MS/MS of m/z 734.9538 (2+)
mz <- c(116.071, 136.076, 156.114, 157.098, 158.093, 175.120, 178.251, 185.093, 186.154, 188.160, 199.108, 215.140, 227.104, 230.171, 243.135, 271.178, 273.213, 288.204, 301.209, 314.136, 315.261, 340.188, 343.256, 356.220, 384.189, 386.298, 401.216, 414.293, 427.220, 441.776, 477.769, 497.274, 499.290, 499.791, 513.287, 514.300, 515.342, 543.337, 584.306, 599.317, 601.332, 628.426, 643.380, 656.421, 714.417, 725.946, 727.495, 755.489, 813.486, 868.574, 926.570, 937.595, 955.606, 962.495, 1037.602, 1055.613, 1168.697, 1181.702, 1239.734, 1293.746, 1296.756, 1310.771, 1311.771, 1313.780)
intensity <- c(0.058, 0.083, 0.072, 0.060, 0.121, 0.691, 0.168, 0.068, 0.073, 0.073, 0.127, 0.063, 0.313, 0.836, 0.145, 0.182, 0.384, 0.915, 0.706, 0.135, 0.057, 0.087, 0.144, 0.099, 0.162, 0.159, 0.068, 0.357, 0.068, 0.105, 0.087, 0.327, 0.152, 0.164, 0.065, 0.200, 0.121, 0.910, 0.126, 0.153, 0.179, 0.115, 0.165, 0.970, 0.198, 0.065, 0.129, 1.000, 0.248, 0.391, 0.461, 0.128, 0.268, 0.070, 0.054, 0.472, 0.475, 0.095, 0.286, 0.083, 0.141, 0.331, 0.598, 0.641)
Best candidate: [TMT6plex]-AIELVISPEIR, 99%
Modified residues: a TMT 6/10/11-plex tag on the N-terminus
Chemical formula: C64[13C]4H118N15[15N]O19
Calculated mass: 1467.8864 Da
Precursor error: +4.5 ppm
Explained intensity: 76%
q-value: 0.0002
Taxon: Desulfitobacterium hafniense
Precursor neutral mass: 1467.893 Da
Residues the ladder does not order: P8-E9
Explained peaks: 157.098 is SP-CO internal, 158.093 is y1-NH3, 175.120 is y1, 185.093 is SP internal, 199.108 is PE-CO internal, 215.140 is IE-CO internal, 227.104 is PE internal, 230.171 is tag ion, 243.135 is IE internal, 271.178 is y2-NH3, 273.213 is a1, 288.204 is y2, 301.209 is b1, 314.136 is SPE internal, 340.188 is PEI internal, 356.220 is IEL internal, 386.298 is a2, 414.293 is b2, 427.220 is ISPE internal, 497.274 is y4-NH3, 514.300 is y4, 515.342 is a3, 543.337 is b3, 584.306 is y5-NH3, 601.332 is y5, 628.426 is a4, 656.421 is b4, 714.417 is y6, 725.946 is precursor-H2O^2, 727.495 is a5, 755.489 is b5, 813.486 is y7, 868.574 is b6, 926.570 is y8, 937.595 is b7-H2O, 955.606 is b7, 1037.602 is y9-H2O, 1055.613 is y9, 1168.697 is y10, 1181.702 is b9

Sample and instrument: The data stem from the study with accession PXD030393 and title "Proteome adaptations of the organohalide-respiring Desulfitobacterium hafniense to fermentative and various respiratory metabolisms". Sample source (organism): Desulfitobacterium hafniense DCB-2. Recorded for this sample: strain: DCB-2; material: cells; extract: OFF-Gel peptide fraction; fraction: 02. Proteolytic enzyme: trypsin. The mass spectrometer used was Orbitrap Fusion Lumos, with HCD as the fragmentation method.